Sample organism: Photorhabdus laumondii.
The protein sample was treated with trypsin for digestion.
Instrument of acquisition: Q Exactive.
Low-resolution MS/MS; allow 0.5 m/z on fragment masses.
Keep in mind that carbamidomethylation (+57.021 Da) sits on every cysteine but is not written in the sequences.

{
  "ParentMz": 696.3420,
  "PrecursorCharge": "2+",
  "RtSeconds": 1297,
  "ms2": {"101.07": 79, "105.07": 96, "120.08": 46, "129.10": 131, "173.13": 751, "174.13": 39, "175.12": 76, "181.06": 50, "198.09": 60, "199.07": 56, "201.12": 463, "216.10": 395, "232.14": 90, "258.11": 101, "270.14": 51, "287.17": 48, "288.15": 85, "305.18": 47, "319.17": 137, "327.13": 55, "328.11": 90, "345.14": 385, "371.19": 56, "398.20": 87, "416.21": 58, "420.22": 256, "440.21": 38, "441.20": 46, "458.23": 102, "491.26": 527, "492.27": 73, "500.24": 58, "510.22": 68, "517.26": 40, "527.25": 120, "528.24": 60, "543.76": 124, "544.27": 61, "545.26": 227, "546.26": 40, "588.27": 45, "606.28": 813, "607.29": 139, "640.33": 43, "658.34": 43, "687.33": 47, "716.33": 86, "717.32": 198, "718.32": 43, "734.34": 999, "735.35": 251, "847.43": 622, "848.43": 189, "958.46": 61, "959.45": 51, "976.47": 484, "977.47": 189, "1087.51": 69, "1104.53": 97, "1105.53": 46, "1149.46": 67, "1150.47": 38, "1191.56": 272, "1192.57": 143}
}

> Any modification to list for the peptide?
None.

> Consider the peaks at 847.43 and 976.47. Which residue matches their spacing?
Here the gap is 129.04, a match for glutamate (E) with its residue mass of 129.04.

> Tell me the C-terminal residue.
That is arginine (R).

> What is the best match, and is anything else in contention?
VSNDESQSSGIIR
Conf.: 0.98

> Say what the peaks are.
mz,ion
175.12,y1
270.14,y2-H2O
288.15,y2
398.20,b4-H2O
416.21,b4
440.21,y4-H2O
441.20,y4-NH3
458.23,y4
517.26,a5
527.25,b5-H2O or y5-H2O
545.26,y5 or b5
687.33,precursor-H2O 2+
847.43,y8
848.43,y8 13C
958.46,y9-H2O
976.47,y9
977.47,y9 13C
1087.51,b11-NH3
1104.53,b11
1105.53,b11 13C

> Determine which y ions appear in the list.
y1, y2, y4, y8 and y9.